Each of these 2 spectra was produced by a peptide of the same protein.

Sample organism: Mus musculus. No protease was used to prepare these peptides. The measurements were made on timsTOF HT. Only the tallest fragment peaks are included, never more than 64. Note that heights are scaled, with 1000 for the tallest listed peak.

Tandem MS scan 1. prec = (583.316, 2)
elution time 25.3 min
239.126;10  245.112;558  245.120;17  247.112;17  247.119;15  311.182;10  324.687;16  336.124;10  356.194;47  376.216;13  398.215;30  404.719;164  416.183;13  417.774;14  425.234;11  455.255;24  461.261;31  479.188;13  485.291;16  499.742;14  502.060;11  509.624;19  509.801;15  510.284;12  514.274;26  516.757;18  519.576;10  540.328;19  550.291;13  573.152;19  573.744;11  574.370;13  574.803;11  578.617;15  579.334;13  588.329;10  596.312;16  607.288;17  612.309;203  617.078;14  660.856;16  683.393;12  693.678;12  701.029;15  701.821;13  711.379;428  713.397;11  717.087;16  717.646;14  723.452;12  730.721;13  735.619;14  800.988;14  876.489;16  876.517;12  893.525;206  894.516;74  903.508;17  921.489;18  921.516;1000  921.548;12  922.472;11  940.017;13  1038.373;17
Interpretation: RPGSVDVPLPE
Estimated probability: 99%
Peak annotations:
  245.112 y2
  455.255 y4
  311.182 b3
  398.215 b4
  612.309 b6
  711.379 b7
  356.194 b7^2
  404.719 b8^2
  921.516 b9
  461.261 b9^2
  903.508 b9-H2O
  893.525 a9
  574.803 prec-NH3^2

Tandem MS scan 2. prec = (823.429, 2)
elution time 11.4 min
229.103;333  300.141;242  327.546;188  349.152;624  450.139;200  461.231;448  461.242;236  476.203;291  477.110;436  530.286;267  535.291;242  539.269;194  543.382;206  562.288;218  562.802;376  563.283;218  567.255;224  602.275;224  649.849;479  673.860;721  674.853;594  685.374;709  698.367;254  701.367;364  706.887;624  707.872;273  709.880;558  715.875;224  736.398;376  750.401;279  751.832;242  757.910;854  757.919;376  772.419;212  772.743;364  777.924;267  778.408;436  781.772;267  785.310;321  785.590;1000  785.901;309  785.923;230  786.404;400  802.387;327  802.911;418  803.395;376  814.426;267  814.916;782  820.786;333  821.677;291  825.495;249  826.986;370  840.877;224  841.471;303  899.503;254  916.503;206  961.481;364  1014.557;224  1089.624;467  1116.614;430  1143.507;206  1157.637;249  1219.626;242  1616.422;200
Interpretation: MPAKEKRGWTLNSAG
Estimated probability: 99%
Peak annotations:
  461.231 y5
  562.288 y6
  961.481 y9
  673.860 y12^2
  757.910 y14^2
  229.103 b2
  300.141 b3
  685.374 b6
  841.471 b7
  649.849 b11^2
  706.887 b12^2
  750.401 b13^2
  785.901 b14^2
  539.269 b5-H2O
  698.367 b12-NH3^2
  814.426 prec-H2O^2
  814.916 prec-NH3^2
  786.404 b14^2 M+1

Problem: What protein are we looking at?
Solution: Galanin peptides (Gal, P47212).

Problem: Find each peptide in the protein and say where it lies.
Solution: MPAKEKRGWTLNSAG (26-40), RPGSVDVPLPE (74-84).

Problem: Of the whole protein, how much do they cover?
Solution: 26 of 124 residues covered (21%).